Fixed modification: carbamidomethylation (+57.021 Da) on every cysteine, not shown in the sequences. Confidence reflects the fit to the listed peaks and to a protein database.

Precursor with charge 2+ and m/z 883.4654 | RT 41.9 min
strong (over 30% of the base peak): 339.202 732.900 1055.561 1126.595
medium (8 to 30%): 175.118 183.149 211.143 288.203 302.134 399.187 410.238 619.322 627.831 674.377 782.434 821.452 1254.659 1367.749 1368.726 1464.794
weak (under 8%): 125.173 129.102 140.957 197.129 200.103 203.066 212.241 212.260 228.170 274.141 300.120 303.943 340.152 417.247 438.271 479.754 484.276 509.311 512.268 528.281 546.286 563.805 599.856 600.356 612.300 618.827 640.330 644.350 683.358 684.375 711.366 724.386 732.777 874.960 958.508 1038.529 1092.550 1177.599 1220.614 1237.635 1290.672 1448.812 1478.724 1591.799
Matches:
1. SDVPIQAPHFKEELR | 99%
PTMs: none
Theoretical neutral mass: 1764.9159 Da
Intensity explained: 89%
Bond coverage: 13 of 14
Species: Mus musculus
Stretches of unproven order: S1-D2
Labelled peaks: 175.118 [y1], 183.149 [int(PI-28)], 197.129 [int(VP)], 200.103 [int(QA)], 203.066 [b2], 211.143 [int(PI)], 274.141 [a3], 288.203 [y2], 302.134 [b3], 339.202 [int(PIQ)], 399.187 [b4], 410.238 [int(PIQA)], 417.247 [y3], 438.271 [int(VPIQ)], 479.754 [y7^2], 484.276 [a5], 512.268 [b5], 528.281 [y8^2], 546.286 [y4], 563.805 [y9^2], 618.827 [y10-18^2], 619.322 [y10-17^2], 627.831 [y10^2], 640.330 [b6], 644.350 [int(PIQAPH)], 674.377 [y5], 684.375 [y11^2], 711.366 [b7], 724.386 [y12-17^2], 732.900 [y12^2], 782.434 [y13^2], 821.452 [y6], 874.960 [parent-17^2], 958.508 [y7], 1038.529 [y8-17], 1055.561 [y8], 1092.550 [b10], 1126.595 [y9], 1237.635 [y10-17], 1254.659 [y10], 1367.749 [y11], 1464.794 [y12], 1478.724 [b13], 1591.799 [b14]

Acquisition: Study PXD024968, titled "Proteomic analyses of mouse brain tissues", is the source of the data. The sample analysed here came from Mus musculus. Enzyme: trypsin. The peptide ions were fragmented by HCD; the mass spectrometer was Q Exactive HF.